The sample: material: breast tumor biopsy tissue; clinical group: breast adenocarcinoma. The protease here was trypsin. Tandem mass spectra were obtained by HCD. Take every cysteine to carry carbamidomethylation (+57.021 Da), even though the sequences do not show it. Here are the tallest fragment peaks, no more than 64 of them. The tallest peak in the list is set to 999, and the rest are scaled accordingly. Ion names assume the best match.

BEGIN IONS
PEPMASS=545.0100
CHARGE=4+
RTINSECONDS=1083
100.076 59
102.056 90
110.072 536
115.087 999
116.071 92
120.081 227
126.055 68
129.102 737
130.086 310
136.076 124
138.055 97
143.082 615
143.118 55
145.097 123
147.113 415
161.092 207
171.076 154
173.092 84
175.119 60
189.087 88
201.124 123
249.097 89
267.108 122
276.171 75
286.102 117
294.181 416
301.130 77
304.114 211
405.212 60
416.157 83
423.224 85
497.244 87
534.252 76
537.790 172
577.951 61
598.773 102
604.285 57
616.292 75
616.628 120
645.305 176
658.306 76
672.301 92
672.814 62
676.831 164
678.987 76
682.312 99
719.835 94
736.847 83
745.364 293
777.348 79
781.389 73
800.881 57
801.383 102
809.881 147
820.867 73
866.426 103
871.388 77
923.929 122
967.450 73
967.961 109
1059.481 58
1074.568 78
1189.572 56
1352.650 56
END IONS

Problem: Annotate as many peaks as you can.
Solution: 147.11 y1 +K; 294.18 y2 +F; 423.22 y3 +E; 1074.57 y8; 537.79 y8^2; 1352.65 y10 +YD; 676.83 y10^2; 745.36 y11^2 +H; 497.24 y11^3; 809.88 y12^2 +E; 866.43 y13^2 +L; 577.95 y13^3; 923.93 y14^2 +D; 967.45 y15^2 +S; 645.31 y15^3; 678.99 y16^3 +T; 143.08 b2 +AA; 129.10 y1-18; 130.09 y1-17; 276.17 y2-18; 405.21 y3-18; 534.25 y4-18; 672.30 y5-17; 736.85 y11-17^2; 800.88 y12-18^2; 115.09 a2; 145.10 int. AT-28; 161.09 int. TS-28; 171.08 int. TS-18; 173.09 int. AT; 189.09 int. TS; 249.10 int. EH-18; 267.11 int. EH; 286.10 int. TSD-18; 301.13 int. HY; 304.11 int. TSD; 416.16 int. HYD; 102.06 immonium E; 110.07 immonium H; 120.08 immonium F; 136.08 immonium Y; 801.38 y12-18^2 13C

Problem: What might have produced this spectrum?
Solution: AATSDLEHYDKTRHEEFK (confidence 0.99)